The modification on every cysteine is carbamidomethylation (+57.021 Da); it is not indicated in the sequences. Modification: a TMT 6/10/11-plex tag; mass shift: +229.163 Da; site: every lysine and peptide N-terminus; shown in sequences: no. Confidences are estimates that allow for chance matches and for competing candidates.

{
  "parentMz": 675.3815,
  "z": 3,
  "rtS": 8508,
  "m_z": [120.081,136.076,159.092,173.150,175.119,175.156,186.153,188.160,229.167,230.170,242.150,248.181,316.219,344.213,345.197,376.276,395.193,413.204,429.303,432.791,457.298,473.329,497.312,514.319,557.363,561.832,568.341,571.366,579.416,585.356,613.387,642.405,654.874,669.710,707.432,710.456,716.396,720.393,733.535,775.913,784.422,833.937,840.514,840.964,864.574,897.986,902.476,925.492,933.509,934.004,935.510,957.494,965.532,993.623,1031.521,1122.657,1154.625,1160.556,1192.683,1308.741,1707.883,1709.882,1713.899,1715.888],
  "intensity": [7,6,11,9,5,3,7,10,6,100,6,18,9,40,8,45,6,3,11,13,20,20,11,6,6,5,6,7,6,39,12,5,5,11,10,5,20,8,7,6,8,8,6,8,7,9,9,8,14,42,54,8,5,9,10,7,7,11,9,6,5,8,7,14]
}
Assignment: NLQMWEEMKK [99%]
Calculated mass: 2023.1203 Da; Precursor error: +1.2 ppm; Explained intensity: 55%; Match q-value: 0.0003; Protein match: Bifunctional glutamate/proline--tRNA ligase (EPRS1, P07814); Protein positions: 319-328; Species: Homo sapiens; Neutral mass: 2023.123 Da
Peak annotations:
376.276  y1
733.535  y2
864.574  y3
432.791  y3++
993.623  y4
497.312  y4++
1122.657  y5
561.832  y5++
1308.741  y6
654.874  y6++
720.393  y7++
784.422  y8++
840.964  y9++
344.213  b1
457.298  b2
585.356  b3
716.396  b4
902.476  b5
1031.521  b6
1160.556  b7
775.913  y8-NH3++
316.219  a1
429.303  a2
557.363  a3
669.710  parent-NH3+++
242.150  internal LQ
159.092  W immonium
230.170  cleaved tag

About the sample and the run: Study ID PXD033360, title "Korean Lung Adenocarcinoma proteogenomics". Species of origin: Homo sapiens. Sample details: material: lung tissue; clinical group: never-smoker lung adenocarcinoma without EGFR or ALK alteration; extract: tryptic peptides, high-pH reversed-phase fraction, global proteome; fraction: 10. Digestion protease: trypsin. Spectra from Q Exactive, fragmentation method HCD.